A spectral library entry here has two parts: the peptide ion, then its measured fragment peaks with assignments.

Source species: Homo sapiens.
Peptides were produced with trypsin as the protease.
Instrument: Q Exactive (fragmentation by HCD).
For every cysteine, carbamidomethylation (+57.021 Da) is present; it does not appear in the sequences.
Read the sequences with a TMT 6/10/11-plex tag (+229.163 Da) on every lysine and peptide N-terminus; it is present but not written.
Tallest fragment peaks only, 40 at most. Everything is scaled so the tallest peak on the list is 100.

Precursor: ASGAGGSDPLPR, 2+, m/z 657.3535
140.082 1
158.092 2 y1-17
175.119 5 y1
183.149 1 internal PL-28
211.144 2 internal PL
212.139 3
227.102 2
229.166 1
230.150 1
230.170 27 cleaved tag
248.181 5
255.132 1
255.145 24 y2-17
272.171 13 y2
273.212 7 a1
284.650 1
301.207 6 b1
376.276 7
388.239 6 b2
445.259 4 b3
465.282 3 y4-17
482.308 100 y4
488.304 3 a4
515.292 2
516.297 5 b4
536.307 1
571.325 1
586.303 11
630.343 3 b6
689.376 1 a7
717.370 3 b7
760.413 7
788.471 1
814.390 2 b8-18
832.399 44 b8
858.485 1
861.448 2
1013.503 1 y11
1156.575 4
1158.583 4
Certainty: secure

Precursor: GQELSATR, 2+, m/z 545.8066
148.060 16
158.092 30 y1-17
175.119 100 y1
230.170 63 cleaved tag
248.180 27
259.140 32 y2-17
287.192 17 b1
337.509 24
337.842 20
359.213 15
415.249 25 b2
428.224 21
428.558 13
497.245 13
505.760 26
516.297 27 a3
523.793 12
536.801 15 prec-18(2+)
569.791 11
577.803 12
582.794 17
629.381 11 a4
641.831 14
642.330 16
655.829 15
657.377 46 b4
676.362 13 y6
716.413 13 a5
726.401 30 b5-18
744.409 65 b5
787.453 15 a6
797.437 12 b6-18
815.447 37 b6
861.443 26
915.457 16
918.465 19
932.481 45
933.479 64
935.489 71
936.486 80
Certainty: secure

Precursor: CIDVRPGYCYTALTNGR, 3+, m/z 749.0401
136.076 10 immonium Y
158.092 6 y1-17
175.119 17 y1
186.153 7
188.160 9
226.118 9
230.170 100 cleaved tag
239.150 8
247.196 22
248.180 37
259.196 28
304.161 11
362.205 6 a1
376.275 6
390.201 13 b1
437.242 5 b5(2+)
473.292 19
475.290 5 a2
499.271 7
546.287 12
572.360 8
618.311 60 b3
631.352 6 y6
717.400 6
732.403 9 y7
814.403 58 y14(2+)
843.401 11 b12(2+)
856.454 8 b5-17
895.463 7 y8
901.517 5
952.435 16
993.070 10
1044.487 6
1044.990 8
1045.999 13
1055.492 7 y9
1340.591 9
1372.631 22 y12
1412.774 9
1413.775 19
Certainty: secure

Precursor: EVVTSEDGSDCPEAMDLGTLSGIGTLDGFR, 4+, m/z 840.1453
120.081 8 immonium F
133.043 10 immonium C(cam)
158.092 7 y1-17
175.119 22 y1
199.108 12 internal PE-28
217.082 8 internal SE
227.103 35 internal PE
230.170 10 cleaved tag
254.150 7
298.140 41 internal PEA
359.213 32 b1
379.209 100 y3
387.133 10 internal CPE
430.287 12 a2
458.281 60 b2
494.236 15 y4
544.208 28 internal PEAMD
557.350 79 b3
607.321 11 y5
640.387 13 b4-18
658.398 57 b4
708.368 16 y6
727.418 20 b5-18
745.430 27 b5
765.389 59 y7
846.486 9
856.460 9 b6-18
874.472 27 b6
878.473 12 y8
935.495 35 y9
989.499 33 b7
1022.526 51 y10
1046.519 12 b8
1133.549 7 b9
1135.611 10 y11
1248.578 27 b10
1275.664 7 y13-18
1293.679 14 y13
1380.622 7 a11
1408.614 15 b11
Certainty: secure